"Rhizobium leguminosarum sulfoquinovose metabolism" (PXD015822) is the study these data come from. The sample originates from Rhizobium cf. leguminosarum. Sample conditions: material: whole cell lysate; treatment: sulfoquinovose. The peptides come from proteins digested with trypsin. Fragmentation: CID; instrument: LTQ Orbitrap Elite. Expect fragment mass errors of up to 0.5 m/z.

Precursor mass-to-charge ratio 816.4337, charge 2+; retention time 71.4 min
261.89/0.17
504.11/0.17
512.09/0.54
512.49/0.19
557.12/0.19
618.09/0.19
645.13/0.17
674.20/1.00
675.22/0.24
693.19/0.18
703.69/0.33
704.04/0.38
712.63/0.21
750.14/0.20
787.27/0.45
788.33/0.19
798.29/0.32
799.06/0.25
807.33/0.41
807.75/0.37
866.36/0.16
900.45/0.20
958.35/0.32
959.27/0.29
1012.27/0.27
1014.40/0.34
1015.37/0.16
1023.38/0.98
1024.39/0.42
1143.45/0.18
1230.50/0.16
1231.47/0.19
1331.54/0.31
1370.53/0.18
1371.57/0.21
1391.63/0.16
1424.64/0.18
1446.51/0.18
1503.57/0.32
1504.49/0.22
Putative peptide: KGDTSENLIGLLESR (very high)
Mods: none
Calculated monoisotopic mass: 1630.8526 Da
Intensity explained: 46%
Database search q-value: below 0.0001
From protein: Small ribosomal subunit protein uS4 (rpsD, B5ZRF1)
Neutral mass: 1630.853 Da
Fragment assignments:
y2: 261.89
y4: 504.11
b6: 618.09
y6: 674.20
y6 M+1: 675.22
y7: 787.27
y7 M+1: 788.33
p-H2O²⁺: 807.33
y8: 900.45
b9: 958.35
y9: 1014.40
b10: 1015.37
y10: 1143.45
y11: 1230.50
y12: 1331.54
b13: 1370.53
y13: 1446.51
y14: 1503.57
y14 M+1: 1504.49